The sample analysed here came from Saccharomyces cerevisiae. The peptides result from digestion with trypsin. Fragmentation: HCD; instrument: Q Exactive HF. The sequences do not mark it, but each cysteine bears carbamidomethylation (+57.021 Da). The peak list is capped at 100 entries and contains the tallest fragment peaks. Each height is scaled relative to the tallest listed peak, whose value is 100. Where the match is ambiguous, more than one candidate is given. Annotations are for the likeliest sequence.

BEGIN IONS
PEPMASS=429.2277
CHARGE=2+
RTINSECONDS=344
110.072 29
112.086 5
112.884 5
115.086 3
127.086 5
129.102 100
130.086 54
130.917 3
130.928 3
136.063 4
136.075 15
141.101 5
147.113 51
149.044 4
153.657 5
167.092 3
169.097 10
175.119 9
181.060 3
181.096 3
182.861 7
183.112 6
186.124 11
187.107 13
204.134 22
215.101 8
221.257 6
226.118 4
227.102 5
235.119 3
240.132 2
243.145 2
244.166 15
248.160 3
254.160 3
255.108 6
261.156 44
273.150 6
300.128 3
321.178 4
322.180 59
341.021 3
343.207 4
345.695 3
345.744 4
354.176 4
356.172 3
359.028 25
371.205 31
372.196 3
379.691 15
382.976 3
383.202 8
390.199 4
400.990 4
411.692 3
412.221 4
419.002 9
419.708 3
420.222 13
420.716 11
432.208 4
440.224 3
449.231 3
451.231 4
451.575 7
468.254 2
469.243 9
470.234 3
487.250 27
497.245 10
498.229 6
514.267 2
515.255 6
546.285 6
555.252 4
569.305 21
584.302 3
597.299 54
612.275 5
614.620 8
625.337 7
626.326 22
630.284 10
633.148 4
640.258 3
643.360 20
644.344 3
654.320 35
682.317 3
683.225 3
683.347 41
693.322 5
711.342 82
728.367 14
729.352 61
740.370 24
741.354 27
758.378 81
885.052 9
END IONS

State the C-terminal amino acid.
Lysine (K).

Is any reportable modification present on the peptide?
The answer is no.

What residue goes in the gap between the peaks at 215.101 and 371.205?
Peak-to-peak difference 156.104; matches arginine (R), residue mass 156.101.

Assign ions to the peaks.
147.113	y1 +K
204.134	y2 +G
261.156	y3 +G
390.199	y4 +E
487.250	y5 +P
322.180	y6++ +R
758.378	y7 +D
379.691	y7++
215.101	b2 +VD
371.205	b3 +R
468.254	b4 +P
597.299	b5 +E
654.320	b6 +G
711.342	b7 +G
356.172	b7++
129.102	y1-H2O
130.086	y1-NH3
186.124	y2-H2O
243.145	y3-H2O
469.243	y5-H2O
625.337	y6-H2O
626.326	y6-NH3
740.370	y7-H2O
741.354	y7-NH3
354.176	b3-NH3
451.231	b4-NH3
226.118	b4-NH3++
187.107	a2
343.207	a3
569.305	a5
683.347	a7
420.222	precursor-H2O++
420.716	precursor-NH3++
227.102	internal PE
254.160	internal RP
383.202	internal RPE
440.224	internal RPEG
498.229	internal DRPE
112.086	R-NH3 immonium

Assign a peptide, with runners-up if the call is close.
VDRPEGGK
Probability: 0.99
Lower-ranked matches: none in contention

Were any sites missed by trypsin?
No.

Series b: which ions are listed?
b2, b3, b4, b5, b6 and b7.